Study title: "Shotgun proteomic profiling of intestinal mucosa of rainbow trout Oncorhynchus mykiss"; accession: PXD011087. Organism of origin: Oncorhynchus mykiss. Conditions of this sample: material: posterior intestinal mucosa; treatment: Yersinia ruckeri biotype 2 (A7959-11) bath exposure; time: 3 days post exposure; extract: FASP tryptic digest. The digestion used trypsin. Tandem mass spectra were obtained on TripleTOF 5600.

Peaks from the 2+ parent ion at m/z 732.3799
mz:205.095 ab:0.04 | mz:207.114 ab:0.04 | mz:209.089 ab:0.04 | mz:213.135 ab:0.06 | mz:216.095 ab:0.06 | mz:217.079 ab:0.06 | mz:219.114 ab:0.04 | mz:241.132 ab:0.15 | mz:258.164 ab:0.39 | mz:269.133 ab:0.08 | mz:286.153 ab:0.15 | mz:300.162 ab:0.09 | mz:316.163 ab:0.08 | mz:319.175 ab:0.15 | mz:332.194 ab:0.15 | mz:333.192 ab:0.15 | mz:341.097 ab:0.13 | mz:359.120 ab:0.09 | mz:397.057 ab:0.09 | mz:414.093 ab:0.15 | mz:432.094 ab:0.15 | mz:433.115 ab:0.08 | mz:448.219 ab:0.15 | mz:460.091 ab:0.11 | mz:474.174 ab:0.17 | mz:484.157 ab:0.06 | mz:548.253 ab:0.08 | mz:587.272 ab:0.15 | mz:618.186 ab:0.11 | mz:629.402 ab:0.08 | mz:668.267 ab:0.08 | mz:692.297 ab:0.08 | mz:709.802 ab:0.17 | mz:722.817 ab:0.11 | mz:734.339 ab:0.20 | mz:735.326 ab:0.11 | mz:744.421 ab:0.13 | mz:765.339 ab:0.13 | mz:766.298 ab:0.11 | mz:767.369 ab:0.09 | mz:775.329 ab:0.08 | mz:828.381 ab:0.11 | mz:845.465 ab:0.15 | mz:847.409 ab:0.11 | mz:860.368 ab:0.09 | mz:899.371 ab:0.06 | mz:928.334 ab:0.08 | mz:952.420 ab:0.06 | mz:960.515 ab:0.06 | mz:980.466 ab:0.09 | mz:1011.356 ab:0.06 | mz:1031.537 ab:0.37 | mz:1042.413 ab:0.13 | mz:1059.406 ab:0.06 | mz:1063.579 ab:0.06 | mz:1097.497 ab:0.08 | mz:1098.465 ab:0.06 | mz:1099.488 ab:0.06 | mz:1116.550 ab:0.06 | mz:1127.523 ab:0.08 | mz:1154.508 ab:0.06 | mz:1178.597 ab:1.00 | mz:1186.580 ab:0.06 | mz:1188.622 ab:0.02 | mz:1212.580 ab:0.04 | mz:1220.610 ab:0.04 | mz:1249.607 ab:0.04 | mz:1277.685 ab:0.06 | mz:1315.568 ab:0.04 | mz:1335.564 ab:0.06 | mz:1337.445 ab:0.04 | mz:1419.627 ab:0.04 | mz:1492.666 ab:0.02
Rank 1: WVFGETDALIGQK
Match probability: 99%
Not ruled out: none found
Chemical formula: C68H102N16O20
Calculated monoisotopic mass: 1462.7456 Da
Share of listed intensity explained: 31%
Backbone bonds with an ion: 7 of 12
Interpreted peaks:
  258.164 a2
  286.153 b2
  332.194 y3
  629.402 y6
  744.421 y7
  845.465 y8
  1031.537 y10
  1178.597 y11
  1277.685 y12